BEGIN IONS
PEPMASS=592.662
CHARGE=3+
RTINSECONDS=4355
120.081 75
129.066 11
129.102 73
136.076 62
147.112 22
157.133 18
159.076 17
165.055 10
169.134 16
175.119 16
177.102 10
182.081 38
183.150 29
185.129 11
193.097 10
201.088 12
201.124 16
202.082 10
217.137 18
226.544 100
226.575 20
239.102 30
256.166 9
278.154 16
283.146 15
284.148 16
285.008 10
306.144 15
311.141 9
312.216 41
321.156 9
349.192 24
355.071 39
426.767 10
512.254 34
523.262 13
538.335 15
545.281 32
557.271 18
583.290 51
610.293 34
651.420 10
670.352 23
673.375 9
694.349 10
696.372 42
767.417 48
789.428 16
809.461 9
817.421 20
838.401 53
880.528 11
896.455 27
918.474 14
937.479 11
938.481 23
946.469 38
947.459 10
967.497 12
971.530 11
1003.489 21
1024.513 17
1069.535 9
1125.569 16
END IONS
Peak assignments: y1-H2O (129.102), immonium Y (136.076), y1 (147.112), a2 (183.150), int(AIA) (256.166), y2 (278.154), int(AYA) (306.144), y3 (349.192), y4 (512.254), b5 (538.335), y5 (583.290), b6 (651.420), y6 (696.372), y7 (767.417), b9 (880.528), y8 (896.455), y9 (967.497), y10 (1024.513), y11 (1125.569)
Possible sequences:
- PLKQAITGAEAIAYAMK | very high
Modified residues: none
Elemental formula: C80H134N20O23S
Monoisotopic mass: 1774.9651 Da
Share of listed intensity explained: 36%
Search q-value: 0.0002
Protein: Pyruvate synthase subunit PorA (porA, A0ABX5QS07)
Neutral mass: 1774.964 Da
Order not shown by the fragments: P1-A5

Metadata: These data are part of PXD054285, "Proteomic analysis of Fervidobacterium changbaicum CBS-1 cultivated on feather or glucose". Sample species: Fervidobacterium changbaicum. Sample conditions: strain: CBS-1; genome: CP026721. Proteolytic enzyme: trypsin. These spectra were measured on Orbitrap Exploris 480.